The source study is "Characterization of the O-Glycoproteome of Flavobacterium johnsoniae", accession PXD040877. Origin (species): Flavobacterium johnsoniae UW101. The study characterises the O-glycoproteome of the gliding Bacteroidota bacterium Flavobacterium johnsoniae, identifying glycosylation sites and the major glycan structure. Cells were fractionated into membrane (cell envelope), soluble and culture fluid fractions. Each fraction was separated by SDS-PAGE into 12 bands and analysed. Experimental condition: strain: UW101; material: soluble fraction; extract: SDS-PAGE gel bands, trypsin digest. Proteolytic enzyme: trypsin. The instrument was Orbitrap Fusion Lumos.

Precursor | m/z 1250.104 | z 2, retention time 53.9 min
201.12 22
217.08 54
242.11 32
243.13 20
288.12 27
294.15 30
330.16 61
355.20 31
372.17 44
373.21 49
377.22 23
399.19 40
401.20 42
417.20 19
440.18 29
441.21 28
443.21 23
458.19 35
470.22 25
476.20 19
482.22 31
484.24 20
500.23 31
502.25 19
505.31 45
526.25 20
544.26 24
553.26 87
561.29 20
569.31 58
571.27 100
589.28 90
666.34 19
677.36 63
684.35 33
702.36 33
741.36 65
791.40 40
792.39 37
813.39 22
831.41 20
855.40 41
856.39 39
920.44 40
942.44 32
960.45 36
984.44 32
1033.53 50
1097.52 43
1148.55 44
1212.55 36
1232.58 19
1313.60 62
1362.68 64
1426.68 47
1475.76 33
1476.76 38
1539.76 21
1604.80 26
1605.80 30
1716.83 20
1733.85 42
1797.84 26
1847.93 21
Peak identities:
- y2, 294.15
- y3, 441.21
- y4, 569.31
- y6, 741.36
- y7, 855.40
- y8, 984.44
- y9, 1097.52
- y10, 1212.55
- y11, 1313.60
- y12, 1426.68
- y13, 1539.76
- y15, 1797.84
- b2, 217.08
- b3, 330.16
- b4, 417.20
- b6, 589.28
- b7, 702.36
- b8, 831.41
- b9, 960.45
- y3-CH4SO, 377.22
- y4-CH4SO, 505.31
- y6-CH4SO, 677.36
- y7-CH4SO, 791.40
- y8-CH4SO, 920.44
- y9-CH4SO, 1033.53
- y10-CH4SO, 1148.55
- y12-CH4SO, 1362.68
- y13-CH4SO, 1475.76
- y14-CH4SO, 1604.80
- y15-CH4SO, 1733.85
- b4-H2O, 399.19
- b5-H2O, 500.23
- b6-H2O, 571.27
- b8-H2O, 813.39
- b9-H2O, 942.44
- a6, 561.29
- internal LS, 201.12
- internal IE, 243.13
- internal IEE, 372.17
- internal LSTA, 373.21
- internal AIEE, 443.21
- y13-CH4SO isotope, 1476.76
- y14-CH4SO isotope, 1605.80
Sequences that fit:
1. TDLSTAIEELLTDIENGDKFM(ox)K: 99%
Modified residues: oxidation on M21
Monoisotopic mass: 2498.2098 Da
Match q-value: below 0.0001
Protein: DUF4254 domain-containing protein (Fjoh_1045, A5FL35)
Neutral mass: 2498.193 Da